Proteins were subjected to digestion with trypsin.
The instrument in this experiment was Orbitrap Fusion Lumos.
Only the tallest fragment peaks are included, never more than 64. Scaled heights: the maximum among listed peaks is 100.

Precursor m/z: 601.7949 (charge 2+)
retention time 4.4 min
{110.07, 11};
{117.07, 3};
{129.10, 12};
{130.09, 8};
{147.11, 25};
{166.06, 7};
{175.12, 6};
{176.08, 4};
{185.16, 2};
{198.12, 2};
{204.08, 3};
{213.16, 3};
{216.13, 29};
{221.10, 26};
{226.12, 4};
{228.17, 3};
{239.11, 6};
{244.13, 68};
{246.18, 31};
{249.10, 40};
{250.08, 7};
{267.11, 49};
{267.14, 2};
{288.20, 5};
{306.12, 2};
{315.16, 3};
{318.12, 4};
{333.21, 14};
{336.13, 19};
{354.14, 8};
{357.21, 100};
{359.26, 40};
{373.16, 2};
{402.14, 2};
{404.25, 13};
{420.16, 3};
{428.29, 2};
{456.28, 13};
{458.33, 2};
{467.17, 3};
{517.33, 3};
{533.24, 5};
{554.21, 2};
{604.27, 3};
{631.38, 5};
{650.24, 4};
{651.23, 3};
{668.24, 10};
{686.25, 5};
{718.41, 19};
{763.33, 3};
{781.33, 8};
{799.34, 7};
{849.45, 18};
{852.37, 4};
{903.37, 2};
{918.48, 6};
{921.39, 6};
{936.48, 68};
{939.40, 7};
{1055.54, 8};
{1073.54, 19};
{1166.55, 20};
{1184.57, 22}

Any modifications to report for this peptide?
No modifications to list.

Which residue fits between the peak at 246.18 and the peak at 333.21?
With a residue mass of 87.03, serine (S) matches the gap of 87.03.

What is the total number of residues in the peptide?
11 residues long.

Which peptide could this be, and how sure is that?
1. EHSMSNIASVK | 99%

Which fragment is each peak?
imm H = 110.07, y1-18 = 129.10, y1-17 = 130.09, y1 = 147.11, y2-18 = 228.17, a2 = 239.11, y2 = 246.18, b2-18 = 249.10, b2 = 267.11, internal SNI = 315.16, y3 = 333.21, b3-18 = 336.13, b3 = 354.14, y4 = 404.25, internal SMSN = 420.16, b4-18 = 467.17, y5 = 517.33, b5-18 = 554.21, y6 = 631.38, b6-18 = 668.24, b6 = 686.25, y7 = 718.41, b7-18 = 781.33, b7 = 799.34, y8 = 849.45, b8-18 = 852.37, y9-18 = 918.48, y9 = 936.48, b9-18 = 939.40, y10-18 = 1055.54, y10 = 1073.54